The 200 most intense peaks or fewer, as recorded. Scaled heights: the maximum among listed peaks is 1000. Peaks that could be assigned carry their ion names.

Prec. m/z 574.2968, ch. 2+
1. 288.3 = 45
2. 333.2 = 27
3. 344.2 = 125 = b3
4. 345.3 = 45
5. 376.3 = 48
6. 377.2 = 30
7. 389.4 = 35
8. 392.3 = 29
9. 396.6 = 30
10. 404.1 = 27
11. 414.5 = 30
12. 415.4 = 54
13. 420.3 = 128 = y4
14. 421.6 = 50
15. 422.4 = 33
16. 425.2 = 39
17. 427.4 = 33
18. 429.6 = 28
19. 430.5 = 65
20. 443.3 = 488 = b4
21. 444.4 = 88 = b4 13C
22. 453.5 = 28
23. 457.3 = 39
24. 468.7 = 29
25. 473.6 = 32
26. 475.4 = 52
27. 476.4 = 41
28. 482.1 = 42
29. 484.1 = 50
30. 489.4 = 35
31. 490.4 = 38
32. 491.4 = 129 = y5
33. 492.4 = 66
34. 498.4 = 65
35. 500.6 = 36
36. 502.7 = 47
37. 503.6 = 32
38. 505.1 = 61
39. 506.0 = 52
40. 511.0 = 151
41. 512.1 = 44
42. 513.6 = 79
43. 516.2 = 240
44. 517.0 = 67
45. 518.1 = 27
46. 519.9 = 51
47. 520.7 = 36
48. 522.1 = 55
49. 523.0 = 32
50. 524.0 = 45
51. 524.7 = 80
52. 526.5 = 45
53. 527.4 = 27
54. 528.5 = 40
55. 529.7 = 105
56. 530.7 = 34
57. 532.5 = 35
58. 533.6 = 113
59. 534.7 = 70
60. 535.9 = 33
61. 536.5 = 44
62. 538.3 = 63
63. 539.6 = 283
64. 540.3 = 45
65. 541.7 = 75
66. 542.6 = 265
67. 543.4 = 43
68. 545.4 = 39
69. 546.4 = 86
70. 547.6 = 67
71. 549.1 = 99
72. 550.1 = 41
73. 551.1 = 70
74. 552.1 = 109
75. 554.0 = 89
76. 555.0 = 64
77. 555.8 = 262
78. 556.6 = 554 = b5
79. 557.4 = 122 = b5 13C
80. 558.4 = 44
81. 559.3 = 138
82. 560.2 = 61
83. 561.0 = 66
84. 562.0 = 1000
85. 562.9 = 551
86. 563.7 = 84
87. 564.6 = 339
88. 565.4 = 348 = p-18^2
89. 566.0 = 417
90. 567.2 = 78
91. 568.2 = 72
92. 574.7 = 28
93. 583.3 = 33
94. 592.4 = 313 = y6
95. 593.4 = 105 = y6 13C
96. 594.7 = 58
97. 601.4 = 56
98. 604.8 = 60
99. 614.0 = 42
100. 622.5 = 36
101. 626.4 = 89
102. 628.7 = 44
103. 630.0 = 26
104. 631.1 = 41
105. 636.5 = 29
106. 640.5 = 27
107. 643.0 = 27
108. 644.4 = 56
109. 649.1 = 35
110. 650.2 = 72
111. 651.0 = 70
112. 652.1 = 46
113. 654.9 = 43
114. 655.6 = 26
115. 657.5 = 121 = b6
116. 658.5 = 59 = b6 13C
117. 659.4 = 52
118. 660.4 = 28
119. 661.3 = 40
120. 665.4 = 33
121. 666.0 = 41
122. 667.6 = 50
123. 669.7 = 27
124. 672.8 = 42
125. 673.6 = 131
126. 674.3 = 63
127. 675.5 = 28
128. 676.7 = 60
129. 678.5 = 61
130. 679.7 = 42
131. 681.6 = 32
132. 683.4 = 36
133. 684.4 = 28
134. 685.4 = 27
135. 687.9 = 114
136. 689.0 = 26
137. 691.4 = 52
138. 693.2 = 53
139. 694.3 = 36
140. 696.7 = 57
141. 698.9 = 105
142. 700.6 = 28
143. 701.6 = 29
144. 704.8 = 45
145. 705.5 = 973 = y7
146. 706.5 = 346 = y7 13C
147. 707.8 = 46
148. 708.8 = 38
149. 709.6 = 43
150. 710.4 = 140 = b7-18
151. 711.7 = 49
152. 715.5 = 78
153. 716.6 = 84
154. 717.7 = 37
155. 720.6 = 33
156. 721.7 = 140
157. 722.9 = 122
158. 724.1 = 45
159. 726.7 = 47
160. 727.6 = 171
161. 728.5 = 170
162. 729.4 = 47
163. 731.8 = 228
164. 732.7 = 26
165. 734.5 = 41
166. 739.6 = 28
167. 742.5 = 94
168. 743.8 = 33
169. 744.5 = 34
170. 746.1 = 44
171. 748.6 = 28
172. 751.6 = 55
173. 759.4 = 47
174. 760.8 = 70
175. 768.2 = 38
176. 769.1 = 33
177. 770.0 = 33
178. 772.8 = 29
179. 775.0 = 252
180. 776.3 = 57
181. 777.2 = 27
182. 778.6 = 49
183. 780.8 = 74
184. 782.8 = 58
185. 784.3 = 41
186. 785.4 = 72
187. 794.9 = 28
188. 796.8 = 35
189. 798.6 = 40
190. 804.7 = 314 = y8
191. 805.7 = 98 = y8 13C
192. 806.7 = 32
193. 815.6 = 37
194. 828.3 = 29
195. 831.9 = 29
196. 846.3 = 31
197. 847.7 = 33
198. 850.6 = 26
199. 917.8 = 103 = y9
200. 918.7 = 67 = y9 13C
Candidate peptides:
- DDLVLTASADK | 0.99
Modified residues: none
Formula: C48H82N12O20
Error: +1.9 ppm
Intensity explained: 27%
Backbone bonds with an ion: 6 of 10
Order not fixed by the main ion series: S8-K11

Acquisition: The sample was taken from Selaginella moellendorffii. The sample: run type: fraction series; material: green tissue; extract: native protein extract, size exclusion chromatography; fraction: SEC fraction 12. Digestion: trypsin. Instrument | Orbitrap Fusion Lumos. Fragment m/z values are accurate only to about 0.5.